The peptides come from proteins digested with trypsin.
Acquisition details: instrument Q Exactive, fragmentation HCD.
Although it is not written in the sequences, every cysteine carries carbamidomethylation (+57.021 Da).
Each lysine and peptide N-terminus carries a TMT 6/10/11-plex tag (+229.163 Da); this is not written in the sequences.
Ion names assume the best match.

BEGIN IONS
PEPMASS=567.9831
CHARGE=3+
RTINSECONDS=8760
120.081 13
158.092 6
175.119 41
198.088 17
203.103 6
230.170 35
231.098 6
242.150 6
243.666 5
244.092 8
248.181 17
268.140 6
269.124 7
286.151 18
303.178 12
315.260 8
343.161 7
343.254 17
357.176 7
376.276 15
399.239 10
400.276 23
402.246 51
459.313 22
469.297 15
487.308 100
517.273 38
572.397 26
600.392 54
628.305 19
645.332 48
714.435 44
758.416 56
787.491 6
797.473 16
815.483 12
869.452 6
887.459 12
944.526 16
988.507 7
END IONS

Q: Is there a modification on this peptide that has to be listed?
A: None to report.

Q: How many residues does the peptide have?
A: The peptide is 13 residues long.

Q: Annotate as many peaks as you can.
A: y1 = 175.119, y2 = 303.178, y3 = 402.246, y4 = 517.273, y5 = 645.332, y6 = 758.416, y7 = 887.459, y8 = 988.507, b1 = 343.254, b2 = 400.276, b3 = 487.308, b4 = 600.392, b5 = 714.435, b6 = 815.483, b7 = 944.526, y1-NH3 = 158.092, y2-NH3 = 286.151, y5-NH3 = 628.305, y7-H2O = 869.452, b3-H2O = 469.297, b6-H2O = 797.473, a1 = 315.260, a3 = 459.313, a4 = 572.397, a6 = 787.491, int TE-CO = 203.103, int TE = 231.098, int LQ = 242.150, int QD = 244.092, int QDV = 343.161, int LQD = 357.176, tag ion = 230.170

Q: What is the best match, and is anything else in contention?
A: LGSINTELQDVQR (very strong)

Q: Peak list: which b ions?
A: b1, b2, b3, b4, b5, b6 and b7.

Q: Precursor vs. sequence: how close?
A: m/z (calc) = 567.9826; error = +0.9 ppm.

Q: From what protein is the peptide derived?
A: Vesicle-trafficking protein SEC22b (SEC22B, O75396), residues 135 to 147.